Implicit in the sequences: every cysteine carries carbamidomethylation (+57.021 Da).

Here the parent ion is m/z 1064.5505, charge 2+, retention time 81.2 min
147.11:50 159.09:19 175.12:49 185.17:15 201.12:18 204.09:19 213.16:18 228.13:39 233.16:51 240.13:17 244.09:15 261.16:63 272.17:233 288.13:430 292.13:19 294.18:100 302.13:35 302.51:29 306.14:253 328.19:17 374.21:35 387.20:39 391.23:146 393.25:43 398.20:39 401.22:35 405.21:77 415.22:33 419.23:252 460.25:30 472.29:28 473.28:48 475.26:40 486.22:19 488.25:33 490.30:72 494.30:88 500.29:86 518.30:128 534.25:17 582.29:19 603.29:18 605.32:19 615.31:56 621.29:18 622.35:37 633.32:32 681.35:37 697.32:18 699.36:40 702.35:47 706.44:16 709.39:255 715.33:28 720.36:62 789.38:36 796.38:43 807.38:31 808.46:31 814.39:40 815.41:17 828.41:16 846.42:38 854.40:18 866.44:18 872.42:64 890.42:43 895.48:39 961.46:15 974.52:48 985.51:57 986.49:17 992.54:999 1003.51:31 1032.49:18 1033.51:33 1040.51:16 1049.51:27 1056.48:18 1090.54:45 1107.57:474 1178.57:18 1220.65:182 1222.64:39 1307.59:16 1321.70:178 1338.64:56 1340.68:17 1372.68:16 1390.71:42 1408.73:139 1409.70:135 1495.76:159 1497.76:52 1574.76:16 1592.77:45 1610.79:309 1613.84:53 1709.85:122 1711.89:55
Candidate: GTFLVDSSTIDPSVSQTVFK
Posterior probability: 90%
Mods: none | Chemical formula: C95H150N22O33 | Calculated mass: 2127.0736 Da
Ions assigned:
* 147.11 = y1
* 294.18 = y2
* 393.25 = y3
* 494.30 = y4
* 622.35 = y5
* 709.39 = y6
* 808.46 = y7
* 992.54 = y9
* 1107.57 = y10
* 1220.65 = y11
* 1321.70 = y12
* 1408.73 = y13
* 1495.76 = y14
* 1610.79 = y15
* 1709.85 = y16
* 985.51 = y18²⁺
* 306.14 = b3
* 419.23 = b4
* 518.30 = b5
* 633.32 = b6
* 720.36 = b7
* 807.38 = b8
* 974.52 = y9-H2O
* 1090.54 = y10-NH3
* 1390.71 = y13-H2O
* 1592.77 = y15-H2O
* 846.42 = y16-H2O²⁺
* 288.13 = b3-H2O
* 401.22 = b4-H2O
* 500.29 = b5-H2O
* 615.31 = b6-H2O
* 702.35 = b7-H2O
* 789.38 = b8-H2O
* 890.42 = b9-H2O
* 1003.51 = b10-H2O
* 391.23 = a4
* 490.30 = a5
* 185.17 = int(LV-CO)
* 201.12 = int(TV)
* 213.16 = int(LV)
* 233.16 = int(FL-CO)
* 261.16 = int(FL)
* 302.13 = int(VDS)
* 328.19 = int(LVD)
* 415.22 = int(LVDS)
* 475.26 = int(FLVD)

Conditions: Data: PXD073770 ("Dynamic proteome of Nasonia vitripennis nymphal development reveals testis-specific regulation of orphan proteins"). Taxon: Nasonia vitripennis. Protease: trypsin. Data were collected on Q Exactive HF.